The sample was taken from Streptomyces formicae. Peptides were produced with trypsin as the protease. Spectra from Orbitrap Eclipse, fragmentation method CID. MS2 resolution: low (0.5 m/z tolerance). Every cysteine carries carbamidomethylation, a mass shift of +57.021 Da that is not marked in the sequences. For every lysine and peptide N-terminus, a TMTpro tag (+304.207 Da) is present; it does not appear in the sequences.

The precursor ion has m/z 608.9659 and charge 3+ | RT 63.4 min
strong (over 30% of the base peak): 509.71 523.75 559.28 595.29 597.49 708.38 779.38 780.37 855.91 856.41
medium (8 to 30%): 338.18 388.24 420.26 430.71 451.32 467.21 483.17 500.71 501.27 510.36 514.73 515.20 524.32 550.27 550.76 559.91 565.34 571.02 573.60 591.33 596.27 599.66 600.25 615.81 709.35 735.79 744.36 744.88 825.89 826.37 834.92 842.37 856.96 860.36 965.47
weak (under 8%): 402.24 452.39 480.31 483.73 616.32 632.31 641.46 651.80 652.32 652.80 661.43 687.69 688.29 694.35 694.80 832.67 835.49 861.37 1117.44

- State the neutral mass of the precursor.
  Multiplying (m/z − 1.00728) by 3 gives a neutral mass of 1823.876 Da.

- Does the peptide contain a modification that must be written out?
  No, there is none to report.

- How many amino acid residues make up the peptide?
  Residue count: 13.

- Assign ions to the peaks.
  [(338.18, "y2+ +YR"), (467.21, "y3+ +E"), (595.29, "y4+ +Q"), (708.38, "y5+ +I"), (779.38, "y6+ +A"), (965.47, "y7+ +W"), (483.17, "y7++"), (597.49, "y10++ +GNG"), (420.26, "b1+ +D"), (632.31, "b3+ +PD"), (402.24, "b5++ +GN"), (860.36, "b6+ +G"), (430.71, "b6++"), (523.75, "b7++ +W"), (1117.44, "b8+ +A"), (559.28, "b8++"), (615.81, "b9++ +I"), (744.36, "b11++ +QE"), (825.89, "b12++ +Y"), (694.35, "y12-H2O++"), (842.37, "b6-H2O+"), (514.73, "b7-H2O++"), (550.27, "b8-H2O++"), (661.43, "a4+"), (596.27, "y4+ isotope"), (709.35, "y5+ isotope"), (780.37, "y6+ isotope"), (861.37, "b6+ isotope")]

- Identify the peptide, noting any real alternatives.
  DPDGNGWAIQEYR
Estimated confidence: very high, 99%
Runners-up: n/a

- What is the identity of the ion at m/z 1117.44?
  Peak m/z 1117.44 -> b8+: the first 8 residues (DPDGNGWA), charge 1+.

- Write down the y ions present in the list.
  y2, y3, y4, y5, y6, y7 and y10.

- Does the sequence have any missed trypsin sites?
  Count: 0.